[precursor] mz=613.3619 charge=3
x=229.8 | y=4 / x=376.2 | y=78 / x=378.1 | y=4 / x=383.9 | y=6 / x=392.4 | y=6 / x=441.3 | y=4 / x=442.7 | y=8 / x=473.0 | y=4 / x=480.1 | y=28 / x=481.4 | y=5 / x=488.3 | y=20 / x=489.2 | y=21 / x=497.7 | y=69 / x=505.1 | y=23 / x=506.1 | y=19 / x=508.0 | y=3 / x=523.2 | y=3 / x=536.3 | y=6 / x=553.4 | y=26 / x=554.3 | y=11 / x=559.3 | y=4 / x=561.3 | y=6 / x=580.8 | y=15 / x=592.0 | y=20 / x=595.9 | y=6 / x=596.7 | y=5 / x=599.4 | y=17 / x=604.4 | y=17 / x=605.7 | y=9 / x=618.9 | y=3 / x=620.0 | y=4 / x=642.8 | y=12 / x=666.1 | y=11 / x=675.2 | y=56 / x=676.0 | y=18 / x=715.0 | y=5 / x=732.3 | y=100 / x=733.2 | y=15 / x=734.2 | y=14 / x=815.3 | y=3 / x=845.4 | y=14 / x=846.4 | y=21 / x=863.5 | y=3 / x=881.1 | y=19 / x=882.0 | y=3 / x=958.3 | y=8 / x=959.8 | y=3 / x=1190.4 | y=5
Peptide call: (+229.16)-LFELILM(+15.99)EDIK(+229.16) [firm]
Modified residues: a TMT 6/10/11-plex tag on the N-terminus, oxidation on M7 and a TMT 6/10/11-plex tag on K11 | Monoisotopic mass: 1837.0677 Da | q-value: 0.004 | Protein's organism: Homo sapiens | Order taken from the database: L1-L4
Marked peaks:
y1: 376.2
b6²⁺: 480.1
y6-H2O²⁺: 488.3
y2: 489.2
y6²⁺: 497.7
b7²⁺: 553.4
y3: 604.4
b9²⁺ or y9²⁺: 675.2
b4: 732.3
b4 13C: 733.2
b5: 845.4

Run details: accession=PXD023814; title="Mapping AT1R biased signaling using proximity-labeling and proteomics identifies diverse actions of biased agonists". The sample was sourced from Homo sapiens. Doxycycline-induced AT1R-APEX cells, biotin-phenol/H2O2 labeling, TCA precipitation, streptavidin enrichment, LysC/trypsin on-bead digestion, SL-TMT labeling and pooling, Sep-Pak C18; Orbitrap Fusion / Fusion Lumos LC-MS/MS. Experimental condition: material: cells (streptavidin-enriched proximity-labeled proteins); genotype: doxycycline-inducible AT1R-APEX overexpression; extract: biotin-streptavidin enrichment; method: TMT multiplexed labeling, Orbitrap. Proteolytic enzyme: trypsin. Note that fragmentation was by CID. Low-resolution MS/MS; allow 0.5 m/z on fragment masses.